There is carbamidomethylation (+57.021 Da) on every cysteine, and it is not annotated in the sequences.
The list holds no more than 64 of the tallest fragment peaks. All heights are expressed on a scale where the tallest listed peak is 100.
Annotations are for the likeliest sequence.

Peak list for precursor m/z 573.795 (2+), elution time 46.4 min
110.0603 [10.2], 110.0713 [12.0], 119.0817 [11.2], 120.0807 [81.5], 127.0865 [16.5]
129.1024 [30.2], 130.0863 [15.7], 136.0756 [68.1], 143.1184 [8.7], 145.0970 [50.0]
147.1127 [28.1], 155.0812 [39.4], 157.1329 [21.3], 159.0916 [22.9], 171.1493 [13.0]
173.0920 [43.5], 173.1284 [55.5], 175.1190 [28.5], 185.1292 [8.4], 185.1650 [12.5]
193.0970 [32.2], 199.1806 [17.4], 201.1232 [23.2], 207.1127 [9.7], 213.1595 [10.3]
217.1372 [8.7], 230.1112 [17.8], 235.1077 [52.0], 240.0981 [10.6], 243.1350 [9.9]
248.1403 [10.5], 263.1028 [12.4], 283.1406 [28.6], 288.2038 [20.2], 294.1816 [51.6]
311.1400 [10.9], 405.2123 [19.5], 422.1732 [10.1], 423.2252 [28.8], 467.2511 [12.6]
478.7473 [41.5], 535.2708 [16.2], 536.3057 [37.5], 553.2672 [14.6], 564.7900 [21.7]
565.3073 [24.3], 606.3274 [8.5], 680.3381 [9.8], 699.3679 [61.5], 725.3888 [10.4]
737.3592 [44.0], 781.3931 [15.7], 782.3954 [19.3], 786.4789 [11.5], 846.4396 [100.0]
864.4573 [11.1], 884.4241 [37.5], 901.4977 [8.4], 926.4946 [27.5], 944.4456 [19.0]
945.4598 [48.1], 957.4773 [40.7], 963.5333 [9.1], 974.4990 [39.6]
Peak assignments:
120.0807 F immonium
129.1024 y(1)-H2O+
130.0863 y(1)-NH3+
136.0756 Y immonium
145.0970 a(2)+
147.1127 y(1)+
155.0812 b(2)-H2O+
173.0920 b(2)+
230.1112 internal-TQ
243.1350 internal-LE
283.1406 b(3)-H2O+
294.1816 y(2)+
311.1400 internal-FY
405.2123 y(3)-H2O+
423.2252 y(3)+
478.7473 y(7)-H2O++
536.3057 y(4)+
553.2672 internal-FYLE
564.7900 prec-H2O++
699.3679 y(5)+
846.4396 y(6)+
957.4773 y(7)-NH3+
974.4990 y(7)+
Putative peptide: ATQFYLEFK
Match confidence: 99%
Mods: none; Molecular formula: C56H79N11O15; Intensity explained: 53%; Backbone bonds with an ion: 7 of 8

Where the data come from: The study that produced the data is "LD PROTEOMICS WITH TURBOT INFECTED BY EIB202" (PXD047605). Source species: Scophthalmus maximus. Experimental condition: material: liver lipid droplets; time: 48 hours post-injection; treatment: PBS injection (control). Protein digestion was performed with trypsin. Measured on Q Exactive HF (HCD).